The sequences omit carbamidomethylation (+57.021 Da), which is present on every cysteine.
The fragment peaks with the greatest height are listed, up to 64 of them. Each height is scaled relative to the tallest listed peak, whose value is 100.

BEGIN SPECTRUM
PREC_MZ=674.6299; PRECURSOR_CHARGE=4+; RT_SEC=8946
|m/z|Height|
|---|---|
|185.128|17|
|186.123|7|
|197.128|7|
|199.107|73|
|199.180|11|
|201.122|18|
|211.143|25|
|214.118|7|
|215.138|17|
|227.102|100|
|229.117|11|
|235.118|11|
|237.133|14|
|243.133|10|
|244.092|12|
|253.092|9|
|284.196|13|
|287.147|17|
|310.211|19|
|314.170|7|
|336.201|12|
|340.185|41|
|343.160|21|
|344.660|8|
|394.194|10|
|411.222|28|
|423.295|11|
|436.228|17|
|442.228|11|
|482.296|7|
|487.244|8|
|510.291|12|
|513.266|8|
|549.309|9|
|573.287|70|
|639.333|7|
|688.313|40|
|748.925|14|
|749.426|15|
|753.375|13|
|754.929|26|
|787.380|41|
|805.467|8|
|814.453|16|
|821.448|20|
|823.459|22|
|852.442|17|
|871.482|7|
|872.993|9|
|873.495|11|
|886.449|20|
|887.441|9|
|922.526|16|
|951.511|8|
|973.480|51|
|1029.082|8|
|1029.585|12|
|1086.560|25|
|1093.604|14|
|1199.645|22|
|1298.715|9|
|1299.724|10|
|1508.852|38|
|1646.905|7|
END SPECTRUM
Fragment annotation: 436.228: y3 +FNR; 573.287: y4 +H; 287.147: y4++; 688.313: y5 +D; 344.660: y5++; 787.380: y6 +V; 394.194: y6++; 886.449: y7 +V; 973.480: y8 +S; 487.244: y8++; 1086.560: y9 +L; 1199.645: y10 +L; 1298.715: y11 +V; 1508.852: y13 +PL; 754.929: y13++; 823.459: y14++ +H; 549.309: y14+++; 872.993: y15++ +V; 922.526: y16++ +V; 1029.082: y18++ +NV; 1093.604: y19++ +E; 1299.724: y23++; 227.102: b2 +PE; 340.185: b3 +L; 411.222: b4 +A; 510.291: b5 +V; 639.333: b6 +E; 753.375: b7 +N; 852.442: b8 +V; 951.511: b9 +V; 748.925: b14++; 805.467: b15++ +L; 814.453: y14-H2O++; 199.107: a2; 482.296: a5; 185.128: int(LA); 186.123: int(NV-CO); 201.122: int(LS); 211.143: int(PL); 214.118: int(NV); 215.138: int(EL-CO); 229.117: int(VE); 235.118: int(HP); 237.133: int(VH); 243.133: int(EL); 244.092: int(EN); 253.092: int(DH); 284.196: int(LAV); 310.211: int(PLV); 314.170: int(ELA); 336.201: int(VVH); 343.160: int(VEN); 423.295: int(PLVL); 442.228: int(VENV); 749.426: b14++ iso1; 873.495: y15++ iso1; 1029.585: y18++ iso1
Proposed sequence: PELAVENVVVHPLVLLSVVDHFNR
Confidence in the match: confident
Modifications: none
Monoisotopic mass: 2694.4857 Da
Precursor mass error: +1.8 ppm
Share of listed intensity explained: 94%
Backbone bonds with an ion: 20 of 23
Protein match: 26S proteasome non-ATPase regulatory subunit 7 (PSMD7, A0A671Y590)
Protein's organism: Sparus aurata
Observed mass: 2694.490 Da
Order not fixed by the main ion series: P12-L13, F22-R24

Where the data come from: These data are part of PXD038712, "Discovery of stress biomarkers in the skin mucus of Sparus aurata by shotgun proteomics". Sample: Sparus aurata. Experimental condition: material: skin mucus; treatment: hypoxia. The protease here was trypsin. Analysis was carried out on Q Exactive.